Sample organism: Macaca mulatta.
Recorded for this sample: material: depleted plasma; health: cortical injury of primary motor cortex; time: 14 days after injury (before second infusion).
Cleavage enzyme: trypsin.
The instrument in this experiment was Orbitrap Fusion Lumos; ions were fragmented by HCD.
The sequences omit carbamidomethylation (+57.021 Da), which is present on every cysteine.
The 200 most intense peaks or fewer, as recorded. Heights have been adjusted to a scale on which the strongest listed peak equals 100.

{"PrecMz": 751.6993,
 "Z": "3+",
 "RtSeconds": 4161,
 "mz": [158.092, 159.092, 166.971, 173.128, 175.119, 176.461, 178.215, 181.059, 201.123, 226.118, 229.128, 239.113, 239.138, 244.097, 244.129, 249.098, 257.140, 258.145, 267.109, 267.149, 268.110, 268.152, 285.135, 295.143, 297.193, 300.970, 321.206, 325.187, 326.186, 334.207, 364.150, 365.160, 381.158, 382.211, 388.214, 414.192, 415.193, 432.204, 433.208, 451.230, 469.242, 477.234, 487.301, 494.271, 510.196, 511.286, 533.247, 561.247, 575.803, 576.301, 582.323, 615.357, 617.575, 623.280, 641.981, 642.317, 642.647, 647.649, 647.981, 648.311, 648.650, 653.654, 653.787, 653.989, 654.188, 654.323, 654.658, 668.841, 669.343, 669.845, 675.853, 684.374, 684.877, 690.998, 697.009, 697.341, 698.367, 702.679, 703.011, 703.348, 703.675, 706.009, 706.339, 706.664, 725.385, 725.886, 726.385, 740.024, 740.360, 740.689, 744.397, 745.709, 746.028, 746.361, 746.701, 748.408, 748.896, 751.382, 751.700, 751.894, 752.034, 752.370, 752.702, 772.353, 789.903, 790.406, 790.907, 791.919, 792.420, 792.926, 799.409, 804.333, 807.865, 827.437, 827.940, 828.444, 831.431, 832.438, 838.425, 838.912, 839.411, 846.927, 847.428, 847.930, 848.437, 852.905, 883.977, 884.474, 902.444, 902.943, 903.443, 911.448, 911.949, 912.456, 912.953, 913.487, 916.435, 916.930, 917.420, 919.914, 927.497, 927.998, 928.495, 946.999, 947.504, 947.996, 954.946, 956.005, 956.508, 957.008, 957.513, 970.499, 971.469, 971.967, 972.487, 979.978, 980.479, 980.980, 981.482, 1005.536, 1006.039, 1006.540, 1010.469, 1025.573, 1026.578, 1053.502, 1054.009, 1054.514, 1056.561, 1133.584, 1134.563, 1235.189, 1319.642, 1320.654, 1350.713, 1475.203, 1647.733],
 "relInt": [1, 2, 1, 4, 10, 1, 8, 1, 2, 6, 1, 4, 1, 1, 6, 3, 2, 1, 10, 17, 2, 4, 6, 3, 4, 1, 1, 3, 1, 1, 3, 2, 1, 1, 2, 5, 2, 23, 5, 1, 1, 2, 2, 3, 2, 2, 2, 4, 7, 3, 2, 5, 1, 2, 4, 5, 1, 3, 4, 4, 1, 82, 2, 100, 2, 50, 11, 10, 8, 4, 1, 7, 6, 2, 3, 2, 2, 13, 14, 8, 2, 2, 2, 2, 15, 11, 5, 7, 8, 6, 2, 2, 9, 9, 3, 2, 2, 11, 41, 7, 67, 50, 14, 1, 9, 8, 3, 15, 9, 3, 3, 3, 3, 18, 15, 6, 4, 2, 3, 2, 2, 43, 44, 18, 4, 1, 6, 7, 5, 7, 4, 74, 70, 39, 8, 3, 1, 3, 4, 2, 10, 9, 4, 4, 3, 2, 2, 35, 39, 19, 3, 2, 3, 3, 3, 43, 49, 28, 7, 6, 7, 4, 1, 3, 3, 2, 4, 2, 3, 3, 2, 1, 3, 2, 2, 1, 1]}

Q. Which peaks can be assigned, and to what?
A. 653.989 -> y16^3+i | 653.654 -> y16^3 | 911.448 -> y15^2 | 911.949 -> y15^2+i | 752.034 -> precursor^3+i | 654.323 -> y16^3+2i | 752.370 -> precursor^3+2i | 980.479 -> y16^2+i | 847.428 -> y14^2+i | 979.978 -> y16^2 | 846.927 -> y14^2 | 751.700 -> precursor^3 | 912.456 -> y15^2+2i | 980.980 -> y16^2+2i | 432.204 -> b3 | 847.930 -> y14^2+2i | 267.149 -> a2 | 725.385 -> y12^2 | 752.702 -> precursor^3+3i | 703.011 -> y17^3+i | 702.679 -> y17^3 | 725.886 -> y12^2+i | 654.658 -> y16^3+3i | 668.841 -> y11^2 | 267.109 -> int. HE | 175.119 -> y1 | 746.028 -> precursor-17^3 | 746.361 -> precursor-17^3+i | 789.903 -> y13^2 | 703.348 -> y17^3+2i | 669.343 -> y11^2+i | 912.953 -> y15^2+3i | 790.406 -> y13^2+i | 575.803 -> y10^2 | 902.943 -> y15-17^2 | 981.482 -> y16^2+3i | 285.135 -> int. FH | 902.444 -> y15-18^2 | 433.208 -> b3+i | 414.192 -> b3-18 | 615.357 -> y6 | 726.385 -> y12^2+2i | 561.247 -> b4 | 848.437 -> y14^2+3i | 831.431 -> y8 | 669.845 -> y11^2+2i | 903.443 -> y15-17^2+i | 917.420 -> b7 | 239.113 -> int. HE-28 | 268.152 -> a2+i | 1054.009 -> y17^2+i | 971.469 -> y16-17^2 | 295.143 -> b2 | 746.701 -> precursor-17^3+2i | 971.967 -> y16-17^2+i | 1319.642 -> y11-17 | 804.333 -> b6 | 1133.584 -> y10-17 | 790.907 -> y13^2+2i | 838.425 -> y14-17^2 | 249.098 -> int. HE-18 | 494.271 -> y9^2 | 576.301 -> y10^2+i | 1320.654 -> y11-17+i | 1053.502 -> y17^2 | 954.946 -> b15^2 | 1054.514 -> y17^2+2i | 970.499 -> y9-17 | 268.110 -> int. HE+i | 510.196 -> int. HENE | 487.301 -> y5 | 159.092 -> W immonium | 744.397 -> y7 | 415.193 -> b3-18+i | 832.438 -> y8+i | 257.140 -> int. FH-28 | 158.092 -> y1-17 | 229.128 -> y2-17

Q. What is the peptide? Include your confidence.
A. FFHENEIWYRSEQAAVAR 99%